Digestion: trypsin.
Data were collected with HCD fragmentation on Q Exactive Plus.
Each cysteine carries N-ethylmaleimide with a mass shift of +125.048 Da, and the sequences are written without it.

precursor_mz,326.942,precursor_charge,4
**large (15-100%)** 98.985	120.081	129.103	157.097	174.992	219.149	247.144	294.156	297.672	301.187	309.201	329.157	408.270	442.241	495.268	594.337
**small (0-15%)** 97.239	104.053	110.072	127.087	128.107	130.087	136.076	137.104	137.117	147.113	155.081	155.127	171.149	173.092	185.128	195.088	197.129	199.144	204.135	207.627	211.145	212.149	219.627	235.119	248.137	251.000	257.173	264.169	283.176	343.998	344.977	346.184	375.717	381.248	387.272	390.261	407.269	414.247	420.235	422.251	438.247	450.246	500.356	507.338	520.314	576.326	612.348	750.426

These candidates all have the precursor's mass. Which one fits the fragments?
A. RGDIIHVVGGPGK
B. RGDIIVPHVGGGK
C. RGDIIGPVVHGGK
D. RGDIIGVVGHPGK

Choice D, RGDIIGVVGHPGK. Count of matched b and y ions: 7 for A, 6 for B, 7 for C and 14 for D.

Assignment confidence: 99%
Fragment annotation:
imm H	110.072
internal-PG-CO	127.087
y1-H2O	129.103
y1-NH3	130.087
y1	147.113
internal-PG	155.081
internal-GV	157.097
internal-VV-CO	171.149
internal-GH	195.088
internal-VV	199.144
y2	204.135
y4++	219.627
internal-HP	235.119
y5++	248.137
y3-H2O	283.176
internal-VGH	294.156
y6++	297.672
y3	301.187
b3	329.157
y8++	375.717
a4	414.247
y4-H2O	420.235
y4	438.247
b4	442.241
y5	495.268
y6	594.337
b6	612.348
y8	750.426